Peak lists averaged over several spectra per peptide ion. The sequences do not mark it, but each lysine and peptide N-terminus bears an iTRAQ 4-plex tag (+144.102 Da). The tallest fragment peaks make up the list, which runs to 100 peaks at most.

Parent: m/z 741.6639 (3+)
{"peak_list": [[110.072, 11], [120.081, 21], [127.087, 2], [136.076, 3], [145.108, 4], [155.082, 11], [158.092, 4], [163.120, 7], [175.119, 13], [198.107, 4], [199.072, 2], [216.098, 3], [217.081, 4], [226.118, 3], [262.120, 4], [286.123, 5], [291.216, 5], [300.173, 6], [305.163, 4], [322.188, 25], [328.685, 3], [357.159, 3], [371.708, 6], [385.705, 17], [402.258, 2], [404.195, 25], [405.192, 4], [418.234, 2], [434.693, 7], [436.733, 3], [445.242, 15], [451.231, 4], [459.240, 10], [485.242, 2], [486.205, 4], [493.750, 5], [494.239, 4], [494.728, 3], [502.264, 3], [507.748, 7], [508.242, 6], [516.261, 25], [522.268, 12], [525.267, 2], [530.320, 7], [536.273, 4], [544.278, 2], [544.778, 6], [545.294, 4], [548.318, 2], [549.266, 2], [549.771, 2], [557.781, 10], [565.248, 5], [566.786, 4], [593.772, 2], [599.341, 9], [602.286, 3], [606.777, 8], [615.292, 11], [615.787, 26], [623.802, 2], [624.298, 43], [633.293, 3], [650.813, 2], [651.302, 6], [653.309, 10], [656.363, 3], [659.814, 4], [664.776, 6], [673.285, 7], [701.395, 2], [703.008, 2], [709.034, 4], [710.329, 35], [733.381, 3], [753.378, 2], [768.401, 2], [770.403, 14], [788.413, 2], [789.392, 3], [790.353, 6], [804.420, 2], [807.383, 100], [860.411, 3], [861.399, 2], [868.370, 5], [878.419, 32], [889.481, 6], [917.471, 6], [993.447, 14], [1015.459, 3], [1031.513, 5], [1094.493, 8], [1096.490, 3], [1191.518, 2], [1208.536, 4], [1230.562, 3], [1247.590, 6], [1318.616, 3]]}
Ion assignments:
175.12,y(1) +R
322.19,y(2) +F
451.23,y(3) +E
226.12,y(3)++
522.27,y(4) +A
653.31,y(5) +M
710.33,y(6) +G
807.38,y(7) +P
404.20,y(7)++
878.42,y(8) +A
993.45,y(9) +D
1094.49,y(10) +T
1208.54,y(11) +N
402.26,b(2) +RT
530.32,b(3) +Q
434.69,b(6)++ +S[+79.9663]GN
565.25,b(8)++ +FN
673.29,b(10)++ +TD
158.09,y(1)-NH3
305.16,y(2)-NH3
790.35,y(7)-NH3
860.41,y(8)-H2O
861.40,y(8)-NH3
1191.52,y(11)-NH3
599.34,b(4)-H3PO4
300.17,b(4)-H3PO4++
656.36,b(5)-H3PO4
328.69,b(5)-H3PO4++
770.40,b(6)-H3PO4
385.71,b(6)-H3PO4++
917.47,b(7)-H3PO4
459.24,b(7)-H3PO4++
1031.51,b(8)-H3PO4
516.26,b(8)-H3PO4++
566.79,b(9)-H3PO4++
1247.59,b(10)-H3PO4
624.30,b(10)-H3PO4++
664.78,b(10)-NH3++
1318.62,b(11)-H3PO4
659.81,b(11)-H3PO4++
127.09,int(PG-CO)
155.08,int(PG)
199.07,int(TD-H2O)
216.10,int(NT)
217.08,int(TD)
262.12,int(NF)
286.12,int(PGM)
357.16,int(APGM)
486.21,int(PGMAE)
120.08,imm F
145.11,cleaved tag
ID: RTQS[+79.9663]GNFNTDAPGMAEFR
Confidence: 99%
Modifications: phosphorylation on S4 | Chemical formula: C87[13C]3H140N28[15N]O33PS | Calculated monoisotopic mass: 2221.9698 Da | Explained intensity: 71% | Backbone bonds with an ion: 14 of 17 | Source protein: Liprin-beta-2 (Ppfibp2, O35711) | Residues the ladder does not order: R1-T2, S4-N6

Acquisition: The sample was taken from Mus musculus. Fragmentation | HCD.